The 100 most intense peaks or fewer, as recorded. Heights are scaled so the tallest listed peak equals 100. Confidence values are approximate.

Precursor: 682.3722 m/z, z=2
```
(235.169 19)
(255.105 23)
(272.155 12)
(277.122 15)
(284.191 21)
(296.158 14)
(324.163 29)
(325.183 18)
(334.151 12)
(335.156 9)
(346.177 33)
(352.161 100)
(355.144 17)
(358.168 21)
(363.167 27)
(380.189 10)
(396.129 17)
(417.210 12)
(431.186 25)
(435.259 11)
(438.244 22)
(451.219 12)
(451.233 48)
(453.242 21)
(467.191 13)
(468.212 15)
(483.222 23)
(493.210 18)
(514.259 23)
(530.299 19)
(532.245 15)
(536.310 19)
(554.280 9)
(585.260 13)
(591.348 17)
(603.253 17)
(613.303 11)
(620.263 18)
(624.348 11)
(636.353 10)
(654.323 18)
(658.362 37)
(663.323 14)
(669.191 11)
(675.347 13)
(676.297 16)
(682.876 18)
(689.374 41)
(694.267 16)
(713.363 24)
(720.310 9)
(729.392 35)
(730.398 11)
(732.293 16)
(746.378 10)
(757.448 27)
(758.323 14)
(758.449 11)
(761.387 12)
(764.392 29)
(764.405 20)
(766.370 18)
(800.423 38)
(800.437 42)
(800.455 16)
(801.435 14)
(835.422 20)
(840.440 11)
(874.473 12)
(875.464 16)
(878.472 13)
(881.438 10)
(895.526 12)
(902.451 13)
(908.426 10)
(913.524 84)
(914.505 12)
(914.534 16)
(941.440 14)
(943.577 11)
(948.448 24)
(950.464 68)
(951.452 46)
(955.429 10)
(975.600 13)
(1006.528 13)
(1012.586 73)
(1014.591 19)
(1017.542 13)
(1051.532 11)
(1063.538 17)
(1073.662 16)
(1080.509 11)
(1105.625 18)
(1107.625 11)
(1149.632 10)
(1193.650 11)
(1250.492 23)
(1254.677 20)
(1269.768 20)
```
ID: (+27.99)-VSHVLAALQAGNR
How sure: highly likely, 85%
Chemical formula: C58H98N20O18
Calculated mass: 1362.7368 Da
Mass error: -5.1 ppm
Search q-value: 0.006
Source protein: Talin-1 (Tln1, P26039)
Protein positions: 1961-1973
Protein's organism: Mus musculus
Matched peaks: [(346.18, "y(3) +GNR"), (658.36, "y(6) +LQA"), (729.39, "y(7) +A"), (800.44, "y(8) +A"), (913.52, "y(9) +L"), (1012.59, "y(10) +V"), (1149.63, "y(11) +H"), (352.16, "b(3) +(+27.99)-VSH"), (451.23, "b(4) +V"), (334.15, "b(3)-18"), (324.16, "a(3)"), (730.40, "y(7)+i"), (801.44, "y(8)+i"), (914.53, "y(9)+i")]

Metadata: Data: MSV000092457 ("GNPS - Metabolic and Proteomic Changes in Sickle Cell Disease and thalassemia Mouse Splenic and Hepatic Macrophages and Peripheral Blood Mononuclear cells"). The biological source of the sample is Mus musculus. Conditions of this sample: material: spleen macrophages; health: beta-thalassemia; genotype: Hbbth3/+ (heterozygous beta1/beta2 globin deletion). Proteins were cut into peptides with trypsin. The experiment used timsTOF Pro 2 as its mass spectrometer.